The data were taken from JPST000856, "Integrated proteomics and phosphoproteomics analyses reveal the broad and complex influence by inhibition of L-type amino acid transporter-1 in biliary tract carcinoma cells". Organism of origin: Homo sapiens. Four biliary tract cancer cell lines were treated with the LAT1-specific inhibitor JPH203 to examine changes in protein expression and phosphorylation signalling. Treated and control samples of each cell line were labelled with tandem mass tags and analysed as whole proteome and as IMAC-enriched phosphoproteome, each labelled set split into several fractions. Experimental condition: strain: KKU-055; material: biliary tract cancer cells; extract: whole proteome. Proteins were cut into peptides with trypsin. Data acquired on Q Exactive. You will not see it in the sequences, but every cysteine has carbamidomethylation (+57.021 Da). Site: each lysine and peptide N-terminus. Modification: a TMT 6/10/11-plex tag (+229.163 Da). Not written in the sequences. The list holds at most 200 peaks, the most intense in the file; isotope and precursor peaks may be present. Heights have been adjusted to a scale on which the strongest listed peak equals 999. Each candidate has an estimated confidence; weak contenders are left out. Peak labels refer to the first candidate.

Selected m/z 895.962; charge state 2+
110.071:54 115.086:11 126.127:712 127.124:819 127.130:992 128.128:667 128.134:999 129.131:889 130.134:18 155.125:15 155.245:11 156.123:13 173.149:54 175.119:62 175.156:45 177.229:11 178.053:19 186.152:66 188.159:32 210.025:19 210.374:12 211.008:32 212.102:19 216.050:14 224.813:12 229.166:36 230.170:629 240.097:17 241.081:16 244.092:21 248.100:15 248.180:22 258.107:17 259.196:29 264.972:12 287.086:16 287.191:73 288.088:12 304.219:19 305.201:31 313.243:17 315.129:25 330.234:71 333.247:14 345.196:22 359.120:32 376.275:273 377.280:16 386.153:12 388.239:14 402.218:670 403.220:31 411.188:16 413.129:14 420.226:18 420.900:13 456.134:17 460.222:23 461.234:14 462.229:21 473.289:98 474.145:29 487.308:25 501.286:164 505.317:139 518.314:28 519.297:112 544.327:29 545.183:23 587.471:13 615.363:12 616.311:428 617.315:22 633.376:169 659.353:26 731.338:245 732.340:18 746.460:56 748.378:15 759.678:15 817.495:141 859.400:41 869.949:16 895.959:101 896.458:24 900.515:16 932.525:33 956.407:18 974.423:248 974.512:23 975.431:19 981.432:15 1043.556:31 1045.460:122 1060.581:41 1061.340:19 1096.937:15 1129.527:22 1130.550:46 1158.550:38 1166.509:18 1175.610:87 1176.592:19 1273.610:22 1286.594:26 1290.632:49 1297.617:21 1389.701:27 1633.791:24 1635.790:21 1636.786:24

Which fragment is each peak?
376.28 → y_1
505.32 → y_2
633.38 → y_3
746.46 → y_4
817.50 → y_5
932.53 → y_6
1060.58 → y_7
1175.61 → y_8
1290.63 → y_9
1389.70 → y_10
287.19 → b_1
402.22 → b_2
501.29 → b_3
616.31 → b_4
731.34 → b_5
859.40 → b_6
974.42 → b_7
1045.46 → b_8
1158.55 → b_9
1286.59 → b_10
487.31 → y_2-H2O
615.36 → y_3-H2O
1043.56 → y_7-NH3
1273.61 → y_9-NH3
956.41 → b_7-H2O
259.20 → a_1
473.29 → a_3
1130.55 → a_9
895.96 → precursor++
240.10 → internal QE-H2O
244.09 → internal DQ
258.11 → internal QE
315.13 → internal QDA
359.12 → internal N(deam)DQ
474.15 → internal N(deam)DQD
230.17 → whole tag
126.13 → reporter ion
127.12 → reporter ion
127.13 → reporter ion
128.13 → reporter ion
128.13 → reporter ion
129.13 → reporter ion
130.13 → reporter ion
377.28 → y_1 isotope
403.22 → b_2 isotope
617.32 → b_4 isotope
732.34 → b_5 isotope
896.46 → precursor++ isotope
975.43 → b_7 isotope

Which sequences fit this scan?
GDVN(deam)DQDAIQEK, very strong